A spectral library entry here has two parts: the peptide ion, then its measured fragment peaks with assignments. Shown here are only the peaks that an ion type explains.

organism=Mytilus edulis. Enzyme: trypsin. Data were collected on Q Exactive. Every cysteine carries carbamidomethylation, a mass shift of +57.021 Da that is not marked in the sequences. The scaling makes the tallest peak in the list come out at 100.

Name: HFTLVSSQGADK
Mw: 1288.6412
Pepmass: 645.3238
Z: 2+
mz_array: [101.0706, 110.0710, 120.0802, 129.0658, 129.1019, 130.0856, 147.1120, 215.1392, 216.0966, 244.1292, 257.1388, 262.1388, 285.1334, 333.1766, 360.1530, 372.1475, 386.1807, 390.1968, 481.2534, 499.2664, 501.2325, 518.2551, 598.3300, 605.2822, 636.3190, 692.3185, 791.3855, 904.4681, 988.4999, 1005.5179, 1152.5940]
intensity_array: [16, 100, 11, 3, 30, 11, 19, 4, 4, 3, 62, 12, 61, 3, 3, 3, 5, 10, 3, 4, 4, 3, 4, 10, 5, 29, 16, 11, 3, 41, 17]
ion: ["imm. Q", "imm. H", "imm. F", "GA internal", "y1-H2O+", "y1-NH3+", "y1+", "TL internal", "SQ internal", "y2-H2O+", "a2+", "y2+", "b2+", "y3+", "SSQG internal", "QGAD internal", "b3+", "y4+", "b4-H2O+", "b4+", "y5-NH3+", "y5+", "b5+", "y6+", "parent-H2O++", "y7+", "y8+", "y9+", "y10-NH3+", "y10+", "y11+"]
Estimated probability: 90%

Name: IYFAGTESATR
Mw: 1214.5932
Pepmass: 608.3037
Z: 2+
mz_array: [84.0443, 86.0963, 101.0705, 102.0548, 112.0862, 120.0802, 129.0651, 136.0749, 158.0907, 175.1179, 191.1166, 212.1012, 219.1108, 230.1127, 249.1582, 259.1387, 276.1681, 277.1533, 283.1422, 311.1380, 330.1762, 382.1755, 417.2079, 424.2174, 434.2331, 563.2742, 647.2973, 664.3220, 704.3206, 721.3433, 774.3692, 792.3793, 921.4406, 922.4301, 939.4479, 1102.5096]
intensity_array: [12, 75, 6, 8, 2, 46, 2, 100, 5, 18, 9, 2, 7, 2, 68, 2, 2, 36, 11, 4, 2, 2, 2, 2, 15, 7, 3, 11, 2, 48, 6, 52, 4, 2, 71, 13]
ion: ["imm. E-H2O", "imm. L/I", "AG-CO internal", "imm. E", "imm. R-NH3", "imm. F", "AG internal", "imm. Y", "y1-NH3+", "y1+", "FA-CO internal", "AGT-H2O internal", "FA internal", "AGT internal", "a2+", "y2-NH3+", "y2+", "b2+", "YF-CO internal", "YF internal", "y3-NH3+", "YFA internal", "y4-NH3+", "b3+", "y4+", "y5+", "y6-NH3+", "y6+", "y7-NH3+", "y7+", "y8-H2O+", "y8+", "y9-H2O+", "b9-H2O+", "y9+", "y10+"]
Estimated probability: 99%

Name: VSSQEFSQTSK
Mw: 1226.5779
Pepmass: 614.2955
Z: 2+
mz_array: [101.0712, 102.0547, 120.0806, 129.1021, 130.0863, 147.1122, 159.1121, 187.1069, 216.0967, 234.1434, 256.1283, 258.1091, 303.1302, 335.1913, 345.1413, 463.2492, 468.7231, 469.2274, 532.2703, 550.2831, 697.3492, 826.3914, 937.4213, 1041.4786, 1128.5066]
intensity_array: [47, 14, 30, 63, 12, 31, 63, 36, 51, 29, 9, 6, 10, 38, 12, 9, 9, 9, 9, 57, 92, 100, 49, 50, 30]
ion: ["imm. Q", "imm. E", "imm. F", "y1-H2O+", "y1-NH3+", "y1+", "a2+", "b2+", "SQ internal", "y2+", "b3-H2O+", "QE internal", "SSQ internal", "y3+", "SQE internal", "y4+", "y8-H2O++", "y8-H2O++ isotope", "y5-H2O+", "y5+", "y6+", "y7+", "y8-NH3+", "y9+", "y10+"]
Estimated probability: 99%

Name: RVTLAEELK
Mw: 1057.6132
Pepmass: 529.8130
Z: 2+
mz_array: [74.0603, 84.0444, 84.0809, 86.0965, 101.1072, 102.0548, 112.0866, 129.1018, 130.0858, 147.1122, 173.0912, 173.1276, 187.1434, 197.1280, 201.0862, 201.1229, 215.1379, 241.0804, 242.1851, 243.1692, 259.0921, 260.1960, 271.1759, 330.1273, 371.2283, 389.2412, 442.3122, 470.3058, 513.3496, 518.2759, 520.8076, 521.3036, 524.3179, 541.3433, 642.3922, 653.3528, 670.3856, 771.4323, 781.4190, 782.4037, 799.4272, 803.4519, 884.5176, 902.5122, 912.5123]
intensity_array: [2, 13, 45, 58, 2, 28, 3, 53, 40, 50, 3, 5, 5, 4, 1, 1, 3, 1, 5, 1, 4, 32, 2, 1, 7, 4, 2, 9, 5, 1, 1, 6, 3, 22, 13, 6, 48, 40, 1, 7, 100, 2, 19, 1, 18]
ion: ["imm. T", "imm. E-H2O", "imm. K-NH3", "imm. L/I", "imm. K", "imm. E", "imm. R-NH3", "y1-H2O+", "y1-NH3+", "y1+", "AE-CO internal", "VT-CO internal", "TL-CO internal", "TL-H2O internal", "AE internal", "VT internal", "TL internal", "EE-H2O internal", "y2-H2O+", "y2-NH3+", "EE internal", "y2+", "b5++", "AEE internal", "y3-H2O+", "y3+", "a4+", "b4+", "a5+", "y4+", "parent-H2O++", "parent-NH3++", "b5-NH3+", "b5+", "a6+", "b6-NH3+", "b6+", "a7+", "b7-H2O+", "b7-NH3+", "b7+", "y7+", "a8+", "y8+", "b8+"]
Estimated probability: 99%